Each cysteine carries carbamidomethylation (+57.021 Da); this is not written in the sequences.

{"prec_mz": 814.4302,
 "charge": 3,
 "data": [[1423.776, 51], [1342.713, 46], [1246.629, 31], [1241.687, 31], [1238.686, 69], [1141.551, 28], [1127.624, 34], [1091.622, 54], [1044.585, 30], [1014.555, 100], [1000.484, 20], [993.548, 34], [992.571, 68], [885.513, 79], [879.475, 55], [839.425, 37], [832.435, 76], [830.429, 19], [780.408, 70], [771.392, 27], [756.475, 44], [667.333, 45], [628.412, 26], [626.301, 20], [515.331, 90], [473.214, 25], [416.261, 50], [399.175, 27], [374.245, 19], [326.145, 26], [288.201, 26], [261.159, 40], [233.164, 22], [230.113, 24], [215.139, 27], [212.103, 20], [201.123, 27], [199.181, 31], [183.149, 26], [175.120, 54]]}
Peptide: (+43.01)-QLMNLQTQVTNLEEQIVQLR, probability 0.35; other, probability 0.65
Neutral mass: 2440.269 Da
Peak assignments: [(175.12, "y1"), (201.12, "int(VT)"), (212.10, "int(QT-H2O)"), (230.11, "int(QT)"), (288.20, "y2"), (399.18, "b3-NH3"), (416.26, "y3"), (515.33, "y4"), (626.30, "b5-NH3"), (628.41, "y5"), (756.48, "y6"), (771.39, "b6"), (885.51, "y7"), (1000.48, "b8"), (1014.56, "y8"), (1127.62, "y9"), (1241.69, "y10"), (1342.71, "y11"), (1423.78, "y12-H2O")]

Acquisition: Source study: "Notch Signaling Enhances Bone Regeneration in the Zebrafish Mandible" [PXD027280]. Sampled organism(s): Danio rerio. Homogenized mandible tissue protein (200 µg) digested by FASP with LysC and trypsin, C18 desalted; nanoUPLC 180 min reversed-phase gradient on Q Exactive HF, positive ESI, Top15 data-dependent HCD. Sample conditions: material: regenerating mandible tissue. Protease used: trypsin. The instrument in this experiment was Q Exactive HF. Peaks come from MaxQuant's processed lists, in which most multiply charged fragments are given as 1+.